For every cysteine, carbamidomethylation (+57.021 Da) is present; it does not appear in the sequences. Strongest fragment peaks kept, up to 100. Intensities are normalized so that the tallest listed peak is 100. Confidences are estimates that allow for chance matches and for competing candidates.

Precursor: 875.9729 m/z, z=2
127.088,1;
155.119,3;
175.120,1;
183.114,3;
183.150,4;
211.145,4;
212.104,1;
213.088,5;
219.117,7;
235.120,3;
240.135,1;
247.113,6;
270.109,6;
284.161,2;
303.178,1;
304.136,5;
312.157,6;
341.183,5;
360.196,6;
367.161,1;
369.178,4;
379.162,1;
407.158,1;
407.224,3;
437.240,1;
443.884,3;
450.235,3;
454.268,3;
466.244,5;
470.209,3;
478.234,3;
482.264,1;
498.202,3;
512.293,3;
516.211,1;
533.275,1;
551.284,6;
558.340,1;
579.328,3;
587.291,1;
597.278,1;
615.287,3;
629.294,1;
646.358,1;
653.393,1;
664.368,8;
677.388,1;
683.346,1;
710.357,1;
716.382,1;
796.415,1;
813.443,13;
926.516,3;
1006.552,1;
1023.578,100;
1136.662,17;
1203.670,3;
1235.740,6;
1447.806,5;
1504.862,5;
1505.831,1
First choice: M[Oxidation]VGPDVIPLPHIYGAR - secure, 99%
Theoretical neutral mass: 1749.9236 Da
Share of listed intensity explained: 82%
Bond coverage: 12 of 15
Protein match: Endosomal transmembrane epsin interactor 1 (ENTREP1, Q15884)
Species: Homo sapiens
Measured neutral mass: 1749.931 Da
Order not shown by the fragments: M1-V2, P4-D5, G14-A15
Peak labels: y9 = 1023.578; y10 = 1136.662; y7 = 813.443; b7-CH4SO = 664.368; a2 = 219.117; b6-CH4SO = 551.284; int. PDV = 312.157; y11 = 1235.740; b2 = 247.113; int. GPD = 270.109; y13 = 1447.806; y14 = 1504.862; y4 = 466.244; b3 = 304.136; int. PD = 213.088; int. VGPD = 369.178; int. IP = 211.145; int. IP-CO = 183.150; y9++ = 512.293; b2-CH4SO = 183.114; y5 = 579.328; b6 = 615.287; int. PH = 235.120; b5-H2O = 498.202; y8 = 926.516; int. PLPHI = 558.340; b5 = 516.211; y9-NH3 = 1006.552; y1 = 175.120; y6 = 716.382; a6 = 587.291; y3 = 303.178; b7-H2O = 710.357; b3-CH4SO = 240.135; y7-NH3 = 796.415; b6-H2O = 597.278

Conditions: The sample was sourced from Homo sapiens. Protein digestion was performed with trypsin. Fragmentation: HCD.